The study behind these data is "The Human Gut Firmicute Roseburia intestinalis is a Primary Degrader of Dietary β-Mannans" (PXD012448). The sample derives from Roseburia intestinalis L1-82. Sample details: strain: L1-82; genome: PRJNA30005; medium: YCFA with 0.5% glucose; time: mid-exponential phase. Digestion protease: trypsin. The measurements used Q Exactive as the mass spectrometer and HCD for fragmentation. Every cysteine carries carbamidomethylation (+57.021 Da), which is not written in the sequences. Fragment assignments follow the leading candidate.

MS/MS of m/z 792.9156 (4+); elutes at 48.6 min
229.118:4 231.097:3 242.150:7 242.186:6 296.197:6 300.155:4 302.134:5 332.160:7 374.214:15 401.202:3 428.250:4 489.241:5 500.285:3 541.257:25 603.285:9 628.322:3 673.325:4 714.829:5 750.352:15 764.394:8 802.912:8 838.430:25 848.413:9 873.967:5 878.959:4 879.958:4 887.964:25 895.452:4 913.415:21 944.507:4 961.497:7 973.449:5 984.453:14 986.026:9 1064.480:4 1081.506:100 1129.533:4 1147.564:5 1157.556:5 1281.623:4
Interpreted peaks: {"y3+ +AQR": 374.214, "y4+ +D": 489.241, "y5+ +N": 603.285, "y6+ +F": 750.352, "y7+ +Y": 913.415, "y8+ +A": 984.453, "y9+ +P": 1081.506, "y9++": 541.257, "y11+ +TV": 1281.623, "b2+ +LK": 242.186, "b4+ +AD": 428.250, "b8+": 848.413, "b9+ +L": 961.497, "b11+ +GE": 1147.564, "b15++": 802.912, "b16++ +A": 838.430, "b17++ +V": 887.964, "b18++ +I": 944.507, "y9-NH3+": 1064.480, "b3-NH3+": 296.197, "b17-H2O++": 878.959, "b19-H2O++": 986.026, "internal-TE": 231.097, "internal-LGE": 300.155, "internal-TEA": 302.134, "internal-PAY": 332.160, "internal-VTEA": 401.202}
Proposed peptide: LKADAEGYLGEKVTEAVITVPAYFNDAQR
Estimated confidence: 99%
Other candidates: none found
PTMs: none | Monoisotopic mass: 3167.6139 Da | Precursor mass error: +6.1 ppm | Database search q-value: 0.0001 | Measured neutral mass: 3167.633 Da | Stretches of unproven order: L1-K2, A3-D4, A5-Y8, G10-E11, K12-E15, T19-V20, A27-R29